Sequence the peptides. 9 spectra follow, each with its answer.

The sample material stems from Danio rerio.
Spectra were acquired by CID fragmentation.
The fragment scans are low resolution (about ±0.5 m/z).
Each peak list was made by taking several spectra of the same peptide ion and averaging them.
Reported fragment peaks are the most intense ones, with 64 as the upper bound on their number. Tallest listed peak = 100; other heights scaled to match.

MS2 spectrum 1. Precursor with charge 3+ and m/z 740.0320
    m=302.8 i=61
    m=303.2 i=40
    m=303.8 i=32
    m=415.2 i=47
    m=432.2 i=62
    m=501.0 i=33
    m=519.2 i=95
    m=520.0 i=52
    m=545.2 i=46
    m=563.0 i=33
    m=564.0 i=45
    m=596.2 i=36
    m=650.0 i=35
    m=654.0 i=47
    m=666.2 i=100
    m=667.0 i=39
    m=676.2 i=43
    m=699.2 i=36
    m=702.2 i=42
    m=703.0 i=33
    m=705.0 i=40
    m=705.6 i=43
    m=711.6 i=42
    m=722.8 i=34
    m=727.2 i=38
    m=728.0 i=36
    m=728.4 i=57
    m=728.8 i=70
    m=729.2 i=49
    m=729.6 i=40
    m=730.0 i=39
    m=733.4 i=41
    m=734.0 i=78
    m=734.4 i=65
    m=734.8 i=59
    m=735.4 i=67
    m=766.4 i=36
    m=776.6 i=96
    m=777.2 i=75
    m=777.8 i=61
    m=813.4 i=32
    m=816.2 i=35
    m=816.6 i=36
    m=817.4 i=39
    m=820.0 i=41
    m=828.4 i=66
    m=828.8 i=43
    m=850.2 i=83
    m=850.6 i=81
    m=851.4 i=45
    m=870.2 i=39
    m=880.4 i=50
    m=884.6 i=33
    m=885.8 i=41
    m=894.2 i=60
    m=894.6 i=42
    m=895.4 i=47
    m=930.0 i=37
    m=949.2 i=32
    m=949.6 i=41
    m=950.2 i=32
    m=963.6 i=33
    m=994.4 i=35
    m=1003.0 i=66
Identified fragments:
  303.2 y(2) +QR
  432.2 y(3) +E
  519.2 y(4) +S
  666.2 y(5) +F
  880.4 y(7) +DV
  564.0 y(9)++ +VF
  828.4 y(14)++
  596.2 b(11)++
  850.6 b(15)++
  734.0 parent-H2O+++
Candidate sequences:
1) TLGYQPGVFEVFDVFSEQR	near certain, 99%
Monoisotopic mass: 2217.0742 Da
Explained intensity: 21%
Residues whose order the peaks leave open: T1-Q5, P6-E10, D13-V14, Q18-R19

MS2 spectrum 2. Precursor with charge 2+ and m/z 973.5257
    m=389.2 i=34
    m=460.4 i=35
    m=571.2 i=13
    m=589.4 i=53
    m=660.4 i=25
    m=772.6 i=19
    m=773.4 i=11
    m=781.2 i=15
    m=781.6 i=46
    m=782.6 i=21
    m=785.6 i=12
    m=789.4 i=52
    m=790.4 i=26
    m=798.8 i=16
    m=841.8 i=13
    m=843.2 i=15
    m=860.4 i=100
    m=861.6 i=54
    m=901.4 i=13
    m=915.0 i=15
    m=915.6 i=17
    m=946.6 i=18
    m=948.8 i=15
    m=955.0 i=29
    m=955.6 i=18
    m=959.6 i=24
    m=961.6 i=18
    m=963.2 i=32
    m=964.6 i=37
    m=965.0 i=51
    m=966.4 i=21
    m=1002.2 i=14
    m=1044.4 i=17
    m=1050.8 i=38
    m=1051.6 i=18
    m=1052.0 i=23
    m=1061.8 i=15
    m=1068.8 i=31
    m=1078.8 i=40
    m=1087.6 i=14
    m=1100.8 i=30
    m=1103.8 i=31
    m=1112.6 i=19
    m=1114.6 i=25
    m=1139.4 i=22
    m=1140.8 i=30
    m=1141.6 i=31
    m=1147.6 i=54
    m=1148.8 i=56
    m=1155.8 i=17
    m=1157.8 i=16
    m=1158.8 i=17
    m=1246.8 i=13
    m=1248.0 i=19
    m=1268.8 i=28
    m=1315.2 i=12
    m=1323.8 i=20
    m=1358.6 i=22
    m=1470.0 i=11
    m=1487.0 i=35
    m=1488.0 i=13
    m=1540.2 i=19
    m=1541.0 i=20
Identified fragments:
  389.2 y(3) +NQK
  460.4 y(4) +A
  589.4 y(5) +E
  660.4 y(6) +A
  789.4 y(7) +E
  860.4 y(8) +A
  959.6 y(9) +V
  1147.6 y(11) +ST
  1246.8 y(12) +V
  1157.8 b(12)
  1487.0 b(15) +EAE
  781.6 b(8)-H2O
  1268.8 b(13)-H2O
  965.0 parent-H2O++
  782.6 b(8)-H2O isotope
  790.4 y(7) isotope
  861.6 y(8) isotope
  1488.0 b(15) isotope
Candidate sequences:
1) TLLTLTGVSTVAEAEANQK	near certain, 99%
Monoisotopic mass: 1945.0368 Da
Explained intensity: 42%
Residues whose order the peaks leave open: T1-G7, S9-T10, N17-K19

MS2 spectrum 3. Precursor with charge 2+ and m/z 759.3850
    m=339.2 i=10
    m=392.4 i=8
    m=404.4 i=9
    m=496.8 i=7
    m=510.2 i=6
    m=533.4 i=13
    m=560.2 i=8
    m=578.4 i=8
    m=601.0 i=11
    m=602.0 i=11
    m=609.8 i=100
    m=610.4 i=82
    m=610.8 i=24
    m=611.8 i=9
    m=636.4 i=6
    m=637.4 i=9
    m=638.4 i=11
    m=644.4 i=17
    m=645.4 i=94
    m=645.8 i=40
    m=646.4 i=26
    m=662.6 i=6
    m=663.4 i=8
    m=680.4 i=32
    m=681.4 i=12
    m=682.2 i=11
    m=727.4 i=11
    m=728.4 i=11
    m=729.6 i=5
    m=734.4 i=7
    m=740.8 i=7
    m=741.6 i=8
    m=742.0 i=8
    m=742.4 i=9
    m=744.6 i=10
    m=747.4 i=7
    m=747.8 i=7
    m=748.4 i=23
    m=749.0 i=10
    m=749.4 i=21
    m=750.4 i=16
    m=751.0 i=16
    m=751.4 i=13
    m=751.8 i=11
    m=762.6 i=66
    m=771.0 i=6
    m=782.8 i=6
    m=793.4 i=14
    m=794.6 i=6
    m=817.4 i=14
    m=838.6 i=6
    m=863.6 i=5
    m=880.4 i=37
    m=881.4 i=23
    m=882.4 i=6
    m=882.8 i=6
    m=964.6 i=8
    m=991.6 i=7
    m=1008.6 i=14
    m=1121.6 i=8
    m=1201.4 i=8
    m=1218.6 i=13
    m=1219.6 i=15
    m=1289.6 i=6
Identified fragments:
  404.4 y(3) +QTR
  533.4 y(4) +E
  680.4 y(5) +M(+15.99)
  793.4 y(6) +I
  880.4 y(7) +S
  1008.6 y(8) +Q
  1121.6 y(9) +L
  1218.6 y(10) +P
  609.8 y(10)++
  1289.6 y(11) +A
  645.4 y(11)++
  510.2 b(5)
  638.4 b(6) +Q
  838.6 b(8) +SI
  663.4 y(5)-NH3
  991.6 y(8)-NH3
  636.4 y(11)-H2O++
  681.4 y(5) isotope
  794.6 y(6) isotope
  881.4 y(7) isotope
Candidate sequences:
1) VEAPLQSIM(+15.99)EQTR	near certain, 99%
Monoisotopic mass: 1516.7555 Da
Explained intensity: 40%
Residues whose order the peaks leave open: V1-E2, Q11-R13

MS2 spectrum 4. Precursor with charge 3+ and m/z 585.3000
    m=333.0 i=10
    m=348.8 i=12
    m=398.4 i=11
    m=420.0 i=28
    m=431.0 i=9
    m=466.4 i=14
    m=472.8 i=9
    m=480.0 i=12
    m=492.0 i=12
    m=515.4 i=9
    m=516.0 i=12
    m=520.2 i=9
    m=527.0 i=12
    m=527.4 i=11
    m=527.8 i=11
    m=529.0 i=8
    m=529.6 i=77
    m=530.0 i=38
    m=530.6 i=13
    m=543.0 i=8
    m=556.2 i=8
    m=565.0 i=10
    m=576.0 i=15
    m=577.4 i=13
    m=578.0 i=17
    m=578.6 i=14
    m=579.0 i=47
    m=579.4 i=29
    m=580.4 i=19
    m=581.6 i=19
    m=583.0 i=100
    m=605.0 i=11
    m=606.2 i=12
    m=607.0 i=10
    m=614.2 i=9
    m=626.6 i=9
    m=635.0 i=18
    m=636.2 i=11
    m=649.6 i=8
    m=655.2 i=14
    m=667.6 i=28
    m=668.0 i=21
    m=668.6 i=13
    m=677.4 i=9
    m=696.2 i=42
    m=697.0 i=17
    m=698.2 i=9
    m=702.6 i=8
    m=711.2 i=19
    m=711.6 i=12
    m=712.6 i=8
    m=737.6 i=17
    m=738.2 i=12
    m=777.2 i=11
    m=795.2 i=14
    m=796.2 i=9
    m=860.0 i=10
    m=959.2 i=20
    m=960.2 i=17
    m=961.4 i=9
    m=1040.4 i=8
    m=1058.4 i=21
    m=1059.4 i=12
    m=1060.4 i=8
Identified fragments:
  333.0 y(3) +ADK
  420.0 y(4) +S
  583.0 y(5) +Y
  696.2 y(6) +L
  795.2 y(7) +V
  606.2 y(11)++
  543.0 b(5)
  959.2 b(9)
  480.0 b(9)++
  1058.4 b(10) +V
  529.6 b(10)++
  667.6 b(12)++ +LY
  711.2 b(13)++ +S
  777.2 y(14)++ or y(7)-H2O
  579.0 parent-H2O+++
  796.2 y(7) isotope
  1059.4 b(10) isotope
Candidate sequences:
1) VTVDQTTDVVLYSADK	near certain, 99%
Monoisotopic mass: 1752.8782 Da
Explained intensity: 44%
Residues whose order the peaks leave open: V1-Q5, T6-V9, A14-K16

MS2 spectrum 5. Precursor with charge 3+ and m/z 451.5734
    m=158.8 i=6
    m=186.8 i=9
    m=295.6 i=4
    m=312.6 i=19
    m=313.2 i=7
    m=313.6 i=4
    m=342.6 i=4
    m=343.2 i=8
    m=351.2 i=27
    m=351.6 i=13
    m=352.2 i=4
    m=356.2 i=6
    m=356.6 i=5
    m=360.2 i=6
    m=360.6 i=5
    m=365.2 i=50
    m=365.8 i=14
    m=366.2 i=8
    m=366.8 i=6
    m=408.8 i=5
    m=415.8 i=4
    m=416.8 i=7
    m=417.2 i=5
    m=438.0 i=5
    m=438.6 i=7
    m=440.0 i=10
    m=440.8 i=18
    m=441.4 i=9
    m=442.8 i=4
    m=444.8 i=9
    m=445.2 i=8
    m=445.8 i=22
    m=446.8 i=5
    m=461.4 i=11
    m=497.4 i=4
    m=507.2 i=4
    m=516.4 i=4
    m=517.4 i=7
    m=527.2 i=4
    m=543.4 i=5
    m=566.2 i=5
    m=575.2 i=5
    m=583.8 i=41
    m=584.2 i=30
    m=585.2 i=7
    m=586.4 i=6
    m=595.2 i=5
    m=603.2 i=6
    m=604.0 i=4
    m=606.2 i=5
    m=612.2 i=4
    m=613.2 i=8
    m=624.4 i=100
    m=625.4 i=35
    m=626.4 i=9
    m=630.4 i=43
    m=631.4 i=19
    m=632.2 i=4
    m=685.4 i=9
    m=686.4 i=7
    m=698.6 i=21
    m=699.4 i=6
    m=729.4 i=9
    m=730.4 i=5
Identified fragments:
  461.4 y(4)
  624.4 y(5) +Y
  583.8 y(10)++
  516.4 b(5)
  630.4 b(6) +N
  729.4 b(7) +V
  365.2 b(7)++
  445.8 parent-H2O+++
  625.4 y(5) isotope
  631.4 b(6) isotope
  730.4 b(7) isotope
Candidate sequences:
1) SVLTDNVYNSLK	near certain, 99%
Monoisotopic mass: 1351.6983 Da
Explained intensity: 45%
Residues whose order the peaks leave open: S1-V2, L3-D5, N9-K12

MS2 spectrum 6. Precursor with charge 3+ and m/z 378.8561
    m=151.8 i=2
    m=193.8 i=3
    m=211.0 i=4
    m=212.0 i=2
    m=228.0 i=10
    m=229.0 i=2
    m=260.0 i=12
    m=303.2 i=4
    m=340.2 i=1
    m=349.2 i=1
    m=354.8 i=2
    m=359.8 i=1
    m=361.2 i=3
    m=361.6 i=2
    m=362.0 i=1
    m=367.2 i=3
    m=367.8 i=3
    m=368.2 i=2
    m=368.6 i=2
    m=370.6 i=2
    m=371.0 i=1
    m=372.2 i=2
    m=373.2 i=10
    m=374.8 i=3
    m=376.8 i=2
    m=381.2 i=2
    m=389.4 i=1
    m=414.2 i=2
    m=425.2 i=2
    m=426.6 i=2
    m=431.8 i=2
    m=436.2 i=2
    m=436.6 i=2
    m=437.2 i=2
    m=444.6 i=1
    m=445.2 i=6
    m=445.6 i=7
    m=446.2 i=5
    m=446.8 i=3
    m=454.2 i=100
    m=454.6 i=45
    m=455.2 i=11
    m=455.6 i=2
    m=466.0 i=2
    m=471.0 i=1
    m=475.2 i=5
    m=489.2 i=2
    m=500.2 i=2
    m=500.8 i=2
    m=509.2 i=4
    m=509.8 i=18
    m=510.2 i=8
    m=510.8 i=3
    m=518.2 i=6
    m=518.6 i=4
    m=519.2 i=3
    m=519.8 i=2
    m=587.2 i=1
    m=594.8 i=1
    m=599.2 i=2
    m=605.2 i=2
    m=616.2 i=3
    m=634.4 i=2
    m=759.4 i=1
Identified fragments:
  260.0 y(4)++
  361.2 y(6)++ +SD
  454.2 y(7)++ +W
  518.2 y(8)++ +Q
  228.0 b(2) +VQ
  616.2 b(5) +WSD
  211.0 b(2)-NH3
  373.2 parent-H2O+++
Candidate sequences:
1) VQWSDSERK	near certain, 99%
Monoisotopic mass: 1133.5465 Da
Explained intensity: 42%
Residues whose order the peaks leave open: S4-D5, S6-K9

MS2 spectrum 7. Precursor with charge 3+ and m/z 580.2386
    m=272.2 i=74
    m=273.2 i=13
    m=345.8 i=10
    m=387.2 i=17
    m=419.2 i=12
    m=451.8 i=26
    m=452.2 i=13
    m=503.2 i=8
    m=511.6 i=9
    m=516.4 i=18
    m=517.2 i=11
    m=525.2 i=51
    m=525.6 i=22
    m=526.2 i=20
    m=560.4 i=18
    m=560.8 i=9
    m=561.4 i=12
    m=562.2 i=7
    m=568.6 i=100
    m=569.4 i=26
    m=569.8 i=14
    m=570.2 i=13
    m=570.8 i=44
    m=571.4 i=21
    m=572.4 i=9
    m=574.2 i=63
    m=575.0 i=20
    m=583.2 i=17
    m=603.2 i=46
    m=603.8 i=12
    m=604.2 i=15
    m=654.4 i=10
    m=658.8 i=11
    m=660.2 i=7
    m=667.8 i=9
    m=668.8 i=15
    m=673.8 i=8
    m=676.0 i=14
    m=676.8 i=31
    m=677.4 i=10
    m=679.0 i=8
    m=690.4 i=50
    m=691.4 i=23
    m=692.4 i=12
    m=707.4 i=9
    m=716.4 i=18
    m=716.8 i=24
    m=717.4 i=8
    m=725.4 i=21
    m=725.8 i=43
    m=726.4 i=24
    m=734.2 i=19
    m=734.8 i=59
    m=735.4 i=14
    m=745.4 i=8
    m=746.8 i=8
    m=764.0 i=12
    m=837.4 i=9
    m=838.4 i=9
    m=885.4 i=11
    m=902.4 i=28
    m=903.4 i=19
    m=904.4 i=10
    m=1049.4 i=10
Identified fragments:
  272.2 y(2) +PR
  387.2 y(3) +D
  603.2 y(5) +SE
  690.4 y(6) +S
  345.8 y(6)++
  837.4 y(7) +F
  419.2 y(7)++
  902.4 b(8)
  451.8 b(8)++
  1049.4 b(9) +F
  525.2 b(9)++
  568.6 b(10)++ +S
  676.8 b(12)++ +SE
  516.4 y(4) or b(9)-H2O++
  691.4 y(6) isotope
  903.4 b(8) isotope
Candidate sequences:
1) YM(+15.99)SGFGNEFSSEDPR	near certain, 99%
Monoisotopic mass: 1737.6941 Da
Explained intensity: 40%
Residues whose order the peaks leave open: Y1-E8, S11-E12, P14-R15

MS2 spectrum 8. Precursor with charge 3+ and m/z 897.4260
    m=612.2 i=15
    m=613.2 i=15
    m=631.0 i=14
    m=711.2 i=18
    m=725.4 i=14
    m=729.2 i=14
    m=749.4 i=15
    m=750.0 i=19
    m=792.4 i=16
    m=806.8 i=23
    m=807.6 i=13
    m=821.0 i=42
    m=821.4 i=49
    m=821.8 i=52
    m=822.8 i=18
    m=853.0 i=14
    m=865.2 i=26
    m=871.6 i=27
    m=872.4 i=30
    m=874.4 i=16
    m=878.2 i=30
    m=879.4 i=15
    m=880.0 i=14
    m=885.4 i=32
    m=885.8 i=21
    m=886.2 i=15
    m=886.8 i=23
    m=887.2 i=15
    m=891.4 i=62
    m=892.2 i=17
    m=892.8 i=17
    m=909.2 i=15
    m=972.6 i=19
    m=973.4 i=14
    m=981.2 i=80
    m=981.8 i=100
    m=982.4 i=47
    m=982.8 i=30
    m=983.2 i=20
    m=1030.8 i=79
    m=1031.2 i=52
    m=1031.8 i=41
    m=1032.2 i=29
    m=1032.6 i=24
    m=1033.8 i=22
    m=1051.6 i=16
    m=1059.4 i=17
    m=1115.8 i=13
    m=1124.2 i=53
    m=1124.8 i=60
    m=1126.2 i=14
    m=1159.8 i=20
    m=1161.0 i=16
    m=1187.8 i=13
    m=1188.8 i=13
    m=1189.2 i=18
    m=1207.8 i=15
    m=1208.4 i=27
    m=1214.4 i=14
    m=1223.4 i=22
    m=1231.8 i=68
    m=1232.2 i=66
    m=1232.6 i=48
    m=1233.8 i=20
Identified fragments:
  891.4 y(7)
  806.8 y(13)++
  871.6 y(14)++ +E
  981.8 y(16)++ +GY
  1030.8 y(17)++ +V
  1124.2 y(18)++ +W
  1159.8 y(19)++ +A
  1231.8 y(21)++ +SG
  821.4 y(21)+++
  1208.4 b(21)++
Candidate sequences:
1) VESGAWVGYEHHDFQGQQFVLEK	near certain, 99%
Monoisotopic mass: 2689.2561 Da
Explained intensity: 28%
Residues whose order the peaks leave open: V1-E2, S3-G4, G8-Y9, H11-G16, Q17-L21, E22-K23

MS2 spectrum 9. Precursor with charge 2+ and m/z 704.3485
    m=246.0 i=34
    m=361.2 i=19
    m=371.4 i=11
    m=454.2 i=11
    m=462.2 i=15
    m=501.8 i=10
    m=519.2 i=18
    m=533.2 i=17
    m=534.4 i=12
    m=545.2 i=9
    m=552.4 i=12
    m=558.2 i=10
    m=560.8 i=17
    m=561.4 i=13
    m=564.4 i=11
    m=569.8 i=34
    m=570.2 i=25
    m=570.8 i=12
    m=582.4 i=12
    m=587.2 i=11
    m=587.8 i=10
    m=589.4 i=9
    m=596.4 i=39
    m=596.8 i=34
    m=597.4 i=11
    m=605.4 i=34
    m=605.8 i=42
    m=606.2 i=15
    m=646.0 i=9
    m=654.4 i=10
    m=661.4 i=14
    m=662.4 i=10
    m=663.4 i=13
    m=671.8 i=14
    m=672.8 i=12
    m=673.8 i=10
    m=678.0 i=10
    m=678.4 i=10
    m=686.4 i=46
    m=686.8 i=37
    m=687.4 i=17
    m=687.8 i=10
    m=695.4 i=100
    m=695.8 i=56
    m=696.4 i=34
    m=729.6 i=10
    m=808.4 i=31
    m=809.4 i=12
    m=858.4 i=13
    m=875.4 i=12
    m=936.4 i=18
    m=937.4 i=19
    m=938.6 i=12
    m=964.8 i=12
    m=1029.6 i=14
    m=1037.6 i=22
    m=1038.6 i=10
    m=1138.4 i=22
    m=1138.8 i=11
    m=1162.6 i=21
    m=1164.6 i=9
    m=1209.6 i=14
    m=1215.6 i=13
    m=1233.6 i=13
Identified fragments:
  246.0 y(2) +AR
  361.2 y(3) +D
  462.2 y(4) +T
  533.2 y(5) +A
  661.4 y(6) +Q
  808.4 y(7) +M(+15.99)
  936.4 y(8) +Q
  1037.6 y(9) +T
  519.2 y(9)++
  1138.4 y(10) +T
  569.8 y(10)++
  1209.6 y(11) +A
  605.4 y(11)++
  371.4 b(4)
  875.4 b(8)
  1162.6 b(11) +ATD
  1233.6 b(12) +A
  454.2 b(5)-H2O
  582.4 b(6)-H2O
  858.4 b(8)-NH3
  1029.6 b(10)-H2O
  1215.6 b(12)-H2O
  695.4 parent-H2O++
  809.4 y(7) isotope
  1038.6 y(9) isotope
Candidate sequences:
1) VVATTQM(+15.99)QATDAR	near certain, 99%
Monoisotopic mass: 1406.6824 Da
Explained intensity: 44%
Residues whose order the peaks leave open: none